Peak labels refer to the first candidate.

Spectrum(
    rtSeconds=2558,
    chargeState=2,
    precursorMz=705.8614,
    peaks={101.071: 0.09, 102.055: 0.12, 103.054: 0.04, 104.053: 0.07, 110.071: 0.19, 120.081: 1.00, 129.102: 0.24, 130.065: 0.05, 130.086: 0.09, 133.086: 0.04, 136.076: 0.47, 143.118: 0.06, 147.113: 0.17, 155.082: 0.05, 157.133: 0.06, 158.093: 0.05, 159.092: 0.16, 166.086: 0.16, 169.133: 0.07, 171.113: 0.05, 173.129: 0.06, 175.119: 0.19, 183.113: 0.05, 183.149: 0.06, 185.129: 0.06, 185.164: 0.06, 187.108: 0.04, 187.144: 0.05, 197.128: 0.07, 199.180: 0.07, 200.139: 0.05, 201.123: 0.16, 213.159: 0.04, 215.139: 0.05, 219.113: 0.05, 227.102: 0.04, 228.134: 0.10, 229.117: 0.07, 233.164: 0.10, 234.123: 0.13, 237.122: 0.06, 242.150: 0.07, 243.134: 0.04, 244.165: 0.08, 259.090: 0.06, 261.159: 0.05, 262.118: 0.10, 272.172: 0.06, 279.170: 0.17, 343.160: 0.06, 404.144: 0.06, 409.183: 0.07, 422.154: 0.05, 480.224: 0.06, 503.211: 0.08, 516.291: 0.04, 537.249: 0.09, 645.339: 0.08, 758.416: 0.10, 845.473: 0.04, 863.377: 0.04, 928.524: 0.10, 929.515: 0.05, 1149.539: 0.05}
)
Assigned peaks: 102.055: a1, 120.081: immonium F, 136.076: immonium Y, 166.086: y1, 259.090: b2, 261.159: y2-H2O, 279.170: y2, 343.160: int. LND, 404.144: b3-H2O, 422.154: b3, 503.211: b4-H2O, 863.377: b7
Top candidate: EEYVLNDIGVIF, 80%; something unlisted, 20%
Observed mass: 1409.708 Da

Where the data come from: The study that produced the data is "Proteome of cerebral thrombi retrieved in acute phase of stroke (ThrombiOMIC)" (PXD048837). The sample was taken from Homo sapiens. Recorded for this sample: material: cerebral thrombus; clinical group: acute ischemic stroke with large vessel occlusion; treatment: mechanical thrombectomy; extract: gel portion 130-40 kDa, in-gel tryptic digest. The digestion used trypsin. The spectra come from Q Exactive, and fragmentation was by HCD.